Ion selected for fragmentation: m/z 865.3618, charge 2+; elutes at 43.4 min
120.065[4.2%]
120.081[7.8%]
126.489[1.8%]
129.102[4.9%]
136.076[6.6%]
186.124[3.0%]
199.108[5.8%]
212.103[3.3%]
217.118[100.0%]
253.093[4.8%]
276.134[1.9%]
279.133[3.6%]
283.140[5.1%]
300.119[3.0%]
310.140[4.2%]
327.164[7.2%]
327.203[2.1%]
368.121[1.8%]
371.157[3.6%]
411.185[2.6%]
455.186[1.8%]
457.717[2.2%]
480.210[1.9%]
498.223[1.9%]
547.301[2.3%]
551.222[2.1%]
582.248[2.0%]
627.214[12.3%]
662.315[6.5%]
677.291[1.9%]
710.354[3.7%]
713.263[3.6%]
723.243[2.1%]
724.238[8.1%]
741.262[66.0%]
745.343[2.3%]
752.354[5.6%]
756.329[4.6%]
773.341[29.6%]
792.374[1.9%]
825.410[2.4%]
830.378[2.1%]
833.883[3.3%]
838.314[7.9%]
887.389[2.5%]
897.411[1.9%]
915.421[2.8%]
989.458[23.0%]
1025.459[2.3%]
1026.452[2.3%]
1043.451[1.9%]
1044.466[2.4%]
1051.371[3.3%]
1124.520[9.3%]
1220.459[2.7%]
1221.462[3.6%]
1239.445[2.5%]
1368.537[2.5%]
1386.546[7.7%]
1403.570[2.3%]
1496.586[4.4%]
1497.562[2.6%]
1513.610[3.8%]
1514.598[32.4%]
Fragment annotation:
y(1): 120.065
imm(F): 120.081
y(2)-H2O: 199.108
internal NP: 212.103
y(2): 217.118
b(2): 253.093
internal FQ: 276.134
internal PPD: 310.140
y(3)-H2O: 327.164
b(3): 368.121
internal PPDT: 411.185
b(6): 627.214
y(6)-H2O: 662.315
a(7): 713.263
b(7)-H2O: 723.243
b(7)-NH3: 724.238
b(7): 741.262
b(8): 838.314
y(9): 989.458
b(12)-H2O: 1220.459
b(12)-H2O 13C: 1221.462
b(14)-NH3: 1496.586
b(14): 1513.610
Sequences that fit:
- HDDAGMNPPDTSFQPT [0.90]
Molecular formula: C72H104N20O28S
Precursor mass error: +2.4 ppm
Explained intensity: 61%
Cleavages seen: 7 of 15
Order taken from the database: H1-D2, A4-M6, P9-Q14

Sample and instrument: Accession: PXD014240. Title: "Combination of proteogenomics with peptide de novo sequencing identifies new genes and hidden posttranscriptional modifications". This one is from Sordaria macrospora. Recorded for this sample: strain: R19027 (wild type); genotype: wild type; genome: PRJNA391581; material: mycelium; time: 7 days; medium: BMM liquid medium; method: trypsin digestion, pH 8. Proteins were subjected to digestion with trypsin.